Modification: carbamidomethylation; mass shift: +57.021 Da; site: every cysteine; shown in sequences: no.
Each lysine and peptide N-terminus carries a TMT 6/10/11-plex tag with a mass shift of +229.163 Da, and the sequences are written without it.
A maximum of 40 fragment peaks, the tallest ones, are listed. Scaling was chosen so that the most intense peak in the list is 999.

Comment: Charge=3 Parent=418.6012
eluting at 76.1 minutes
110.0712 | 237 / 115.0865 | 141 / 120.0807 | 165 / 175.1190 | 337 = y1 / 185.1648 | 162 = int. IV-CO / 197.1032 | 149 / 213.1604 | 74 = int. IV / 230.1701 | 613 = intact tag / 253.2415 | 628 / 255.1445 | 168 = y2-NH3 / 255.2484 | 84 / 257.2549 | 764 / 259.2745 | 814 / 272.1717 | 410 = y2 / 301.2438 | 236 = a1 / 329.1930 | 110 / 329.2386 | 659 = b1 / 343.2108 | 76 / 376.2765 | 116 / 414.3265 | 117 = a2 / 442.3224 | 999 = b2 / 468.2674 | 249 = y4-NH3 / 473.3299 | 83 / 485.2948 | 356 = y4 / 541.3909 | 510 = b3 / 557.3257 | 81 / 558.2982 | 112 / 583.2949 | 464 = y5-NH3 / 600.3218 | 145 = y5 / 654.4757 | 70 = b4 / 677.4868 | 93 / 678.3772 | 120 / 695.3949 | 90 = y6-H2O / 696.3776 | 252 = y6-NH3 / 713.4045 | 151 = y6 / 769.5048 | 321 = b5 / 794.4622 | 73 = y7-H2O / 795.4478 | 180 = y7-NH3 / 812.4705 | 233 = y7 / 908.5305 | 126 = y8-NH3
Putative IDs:
1. VIVIDGRPR | 0.99
Modified residues: only the fixed ones; Formula: C53[13C]4H101N16[15N]O14; Monoisotopic mass: 1252.7818 Da; Precursor error: -0.1 ppm; Intensity explained: 65%; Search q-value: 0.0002; Protein: Translation initiation factor eIF2B subunit delta (MGAL_10B031346, A0A8B6C6H4); Residues: 336-344; Taxon: Mytilus galloprovincialis; Stretches of unproven order: G6-R7

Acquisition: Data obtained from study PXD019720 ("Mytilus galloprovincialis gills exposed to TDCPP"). organism=Mytilus galloprovincialis. Sample details: run type: fraction series; material: gills; mixed conditions: control, solvent control (acetone) and TDCPP 10 µg/L at 7 and 28 days; extract: high pH reversed-phase peptide fraction; fraction: fraction 7. Protease: trypsin. Mass spectrometer: LTQ Orbitrap Elite.